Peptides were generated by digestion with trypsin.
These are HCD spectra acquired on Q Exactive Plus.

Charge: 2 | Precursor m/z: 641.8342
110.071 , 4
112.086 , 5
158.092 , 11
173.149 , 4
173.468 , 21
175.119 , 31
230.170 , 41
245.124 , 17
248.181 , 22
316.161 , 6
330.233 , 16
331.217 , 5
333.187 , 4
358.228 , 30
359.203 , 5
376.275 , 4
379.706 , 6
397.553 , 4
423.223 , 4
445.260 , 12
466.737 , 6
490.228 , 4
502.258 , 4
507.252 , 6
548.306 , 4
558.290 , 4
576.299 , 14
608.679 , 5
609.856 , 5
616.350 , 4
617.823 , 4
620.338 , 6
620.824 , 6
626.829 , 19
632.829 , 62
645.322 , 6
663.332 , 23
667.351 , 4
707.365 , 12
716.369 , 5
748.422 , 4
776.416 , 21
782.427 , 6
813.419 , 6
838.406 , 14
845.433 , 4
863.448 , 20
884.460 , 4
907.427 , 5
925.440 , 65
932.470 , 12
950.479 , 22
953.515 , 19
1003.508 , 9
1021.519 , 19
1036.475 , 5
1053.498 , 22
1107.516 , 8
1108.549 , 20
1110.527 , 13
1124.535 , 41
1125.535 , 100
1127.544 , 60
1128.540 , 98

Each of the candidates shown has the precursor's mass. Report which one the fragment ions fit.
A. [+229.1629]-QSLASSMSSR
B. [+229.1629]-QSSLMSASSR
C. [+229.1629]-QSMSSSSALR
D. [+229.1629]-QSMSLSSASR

Answer: D
Matched ions (b and y): 7 for A, 10 for B, 10 for C and 16 for D.

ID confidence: 99%
Annotated peaks:
- y_1, 175.119
- y_3, 333.187
- y_5, 507.252
- y_6, 620.338
- y_7, 707.365
- y_8, 838.406
- y_9, 925.440
- b_1, 358.228
- b_2, 445.260
- b_3, 576.299
- b_4, 663.332
- b_5, 776.416
- b_6, 863.448
- b_7, 950.479
- b_8, 1021.519
- b_9, 1108.549
- y_1-NH3, 158.092
- y_2-NH3, 245.124
- y_3-NH3, 316.161
- y_5-NH3, 490.228
- y_9-H2O, 907.427
- b_3-H2O, 558.290
- b_4-H2O, 645.322
- b_6-H2O, 845.433
- b_7-H2O, 932.470
- b_8-H2O, 1003.508
- a_1, 330.233
- a_3, 548.306
- a_5, 748.422
- precursor-H2O 2+, 632.829
- imm R-NH3, 112.086
- cleaved tag, 230.170